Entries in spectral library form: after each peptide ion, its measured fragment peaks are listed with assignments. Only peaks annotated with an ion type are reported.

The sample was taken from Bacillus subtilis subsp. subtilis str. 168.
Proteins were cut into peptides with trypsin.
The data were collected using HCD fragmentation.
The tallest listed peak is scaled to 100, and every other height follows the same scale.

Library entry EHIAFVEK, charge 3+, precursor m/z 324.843
72.082 / 44 immonium V
84.045 / 2 immonium E-H2O
84.082 / 27 immonium K-NH3
86.097 / 8 immonium L/I
102.056 / 2 a1
110.072 / 7 immonium H
120.081 / 100 immonium F
129.103 / 32 y1-H2O
130.087 / 22 y1-NH3
147.113 / 26 y1
201.124 / 8 VE-CO internal
219.149 / 5 FV-CO internal
229.119 / 5 VE internal
239.115 / 2 a2
247.143 / 2 FV internal
249.099 / 36 b2-H2O
258.146 / 40 y2-H2O
267.110 / 45 b2
276.156 / 17 y2
362.183 / 23 b3-H2O
375.225 / 13 y3
380.194 / 35 b3
433.221 / 11 b4-H2O
451.232 / 11 b4
How sure: almost certain